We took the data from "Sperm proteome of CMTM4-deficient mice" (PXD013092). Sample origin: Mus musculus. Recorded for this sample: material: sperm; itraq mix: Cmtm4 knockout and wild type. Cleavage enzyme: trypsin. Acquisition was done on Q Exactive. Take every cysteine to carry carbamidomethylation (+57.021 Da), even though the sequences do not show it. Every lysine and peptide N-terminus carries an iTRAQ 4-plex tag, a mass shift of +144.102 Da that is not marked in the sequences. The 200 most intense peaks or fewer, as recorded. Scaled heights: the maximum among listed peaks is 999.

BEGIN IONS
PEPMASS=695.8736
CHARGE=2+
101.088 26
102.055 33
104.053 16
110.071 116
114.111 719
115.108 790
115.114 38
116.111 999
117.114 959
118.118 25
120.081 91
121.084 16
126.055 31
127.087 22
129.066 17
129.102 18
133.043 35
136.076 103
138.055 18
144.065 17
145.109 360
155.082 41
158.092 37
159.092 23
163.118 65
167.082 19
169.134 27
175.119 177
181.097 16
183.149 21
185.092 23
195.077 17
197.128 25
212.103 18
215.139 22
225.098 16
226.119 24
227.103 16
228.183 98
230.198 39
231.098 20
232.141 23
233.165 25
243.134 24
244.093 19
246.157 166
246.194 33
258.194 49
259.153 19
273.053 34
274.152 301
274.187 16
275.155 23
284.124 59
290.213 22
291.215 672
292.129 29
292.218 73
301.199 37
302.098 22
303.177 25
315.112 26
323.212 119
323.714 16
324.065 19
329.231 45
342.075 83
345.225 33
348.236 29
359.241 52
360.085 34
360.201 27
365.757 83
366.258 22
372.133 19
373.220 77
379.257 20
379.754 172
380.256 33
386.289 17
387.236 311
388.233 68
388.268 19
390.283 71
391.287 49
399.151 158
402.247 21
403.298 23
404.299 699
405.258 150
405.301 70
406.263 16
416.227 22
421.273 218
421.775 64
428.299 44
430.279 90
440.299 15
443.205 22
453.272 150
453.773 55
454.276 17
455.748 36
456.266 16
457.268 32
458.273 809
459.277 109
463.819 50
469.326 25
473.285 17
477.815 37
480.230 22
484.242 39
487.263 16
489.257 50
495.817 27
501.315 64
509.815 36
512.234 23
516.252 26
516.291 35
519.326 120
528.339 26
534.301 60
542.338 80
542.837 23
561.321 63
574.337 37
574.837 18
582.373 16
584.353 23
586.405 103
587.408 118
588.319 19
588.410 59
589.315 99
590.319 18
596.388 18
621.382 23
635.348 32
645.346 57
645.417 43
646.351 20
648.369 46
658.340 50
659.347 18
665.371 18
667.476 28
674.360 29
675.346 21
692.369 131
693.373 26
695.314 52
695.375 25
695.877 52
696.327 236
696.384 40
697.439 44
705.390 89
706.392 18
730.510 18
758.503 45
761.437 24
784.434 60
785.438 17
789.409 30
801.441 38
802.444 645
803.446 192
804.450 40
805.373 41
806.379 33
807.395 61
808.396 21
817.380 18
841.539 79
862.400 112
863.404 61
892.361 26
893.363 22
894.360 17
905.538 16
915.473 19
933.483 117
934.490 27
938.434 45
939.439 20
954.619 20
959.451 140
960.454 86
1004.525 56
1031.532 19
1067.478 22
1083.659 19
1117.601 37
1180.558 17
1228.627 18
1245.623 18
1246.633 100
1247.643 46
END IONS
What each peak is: {"116.111": "tag reporter", "117.114": "tag reporter", "458.273": "b3+", "115.108": "tag reporter", "114.111": "tag reporter", "404.299": "y2+", "291.215": "y1+", "802.444": "y6+", "145.109": "whole tag", "387.236": "b2+", "274.152": "b1+", "803.446": "y6+ isotope", "246.157": "a1+", "399.151": "PGED internal", "519.326": "y3+", "933.483": "y7+", "459.277": "b3+ isotope", "589.315": "b4+", "430.279": "a3+", "705.390": "y5+", "292.218": "y1+ isotope", "405.301": "y2+ isotope", "501.315": "y3-H2O+", "561.321": "a4+", "784.434": "y6-H2O+", "284.124": "PGE internal", "1004.525": "y8+", "359.241": "a2+", "695.877": "precursor++", "648.369": "y4+", "155.082": "PG internal", "696.384": "precursor++ isotope", "804.450": "y6+ 2nd isotope", "115.114": "tag reporter", "1117.601": "y9+", "102.055": "Imm-E", "934.490": "y7+ isotope", "118.118": "tag reporter isotope", "512.234": "PGEDL internal", "275.155": "b1+ isotope", "127.087": "PG-CO internal", "302.098": "GED internal", "915.473": "y7-H2O+", "706.392": "y5+ isotope", "590.319": "b4+ isotope", "386.289": "y2-H2O+", "785.438": "y6-H2O+ isotope", "104.053": "Imm-M", "274.187": "y1-NH3+"}
Matches:
- ELAMPGEDLK, 0.90
Mods: only the fixed ones; Elemental formula: C55[13C]6H103N13[15N]2O19S; Monoisotopic mass: 1389.7417 Da; Mass error: -6.5 ppm; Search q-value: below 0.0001; Species: Mus musculus